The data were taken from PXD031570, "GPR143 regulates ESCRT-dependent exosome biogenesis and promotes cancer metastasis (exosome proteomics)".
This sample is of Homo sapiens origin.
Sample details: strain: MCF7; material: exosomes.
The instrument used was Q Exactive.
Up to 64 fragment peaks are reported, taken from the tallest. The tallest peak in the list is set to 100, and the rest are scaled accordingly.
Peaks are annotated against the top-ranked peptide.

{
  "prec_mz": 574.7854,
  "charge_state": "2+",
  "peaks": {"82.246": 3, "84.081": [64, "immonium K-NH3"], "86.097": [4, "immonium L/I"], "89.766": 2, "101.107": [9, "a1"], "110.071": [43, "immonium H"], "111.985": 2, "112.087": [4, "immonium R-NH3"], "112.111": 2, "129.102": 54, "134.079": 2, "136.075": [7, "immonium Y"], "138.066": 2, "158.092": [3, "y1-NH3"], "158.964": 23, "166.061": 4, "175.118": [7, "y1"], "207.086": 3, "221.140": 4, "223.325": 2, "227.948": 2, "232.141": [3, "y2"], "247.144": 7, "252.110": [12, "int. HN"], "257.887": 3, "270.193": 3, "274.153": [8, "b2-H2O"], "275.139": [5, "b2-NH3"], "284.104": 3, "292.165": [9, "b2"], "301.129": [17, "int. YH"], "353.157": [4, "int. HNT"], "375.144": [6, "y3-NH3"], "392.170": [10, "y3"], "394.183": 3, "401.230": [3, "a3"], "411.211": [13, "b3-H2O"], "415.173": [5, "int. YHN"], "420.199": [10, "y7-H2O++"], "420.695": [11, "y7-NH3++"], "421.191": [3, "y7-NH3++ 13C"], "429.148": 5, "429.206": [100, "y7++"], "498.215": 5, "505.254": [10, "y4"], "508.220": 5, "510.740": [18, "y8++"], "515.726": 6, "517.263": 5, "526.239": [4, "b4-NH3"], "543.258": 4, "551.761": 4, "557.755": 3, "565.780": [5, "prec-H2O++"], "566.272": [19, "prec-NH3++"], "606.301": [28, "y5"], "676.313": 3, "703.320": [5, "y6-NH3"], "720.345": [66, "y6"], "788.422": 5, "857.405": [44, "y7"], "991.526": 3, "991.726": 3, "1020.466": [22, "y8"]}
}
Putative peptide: KYHNTIC(cam)GR
Match confidence: 99%
Could also be: none
Molecular formula: C48H77N17O14S | Calculated mass: 1147.5557 Da | Precursor error: +0.5 ppm | Matched intensity: 77% | Organism: Homo sapiens | Precursor neutral mass: 1147.556 Da | Order not shown by the fragments: none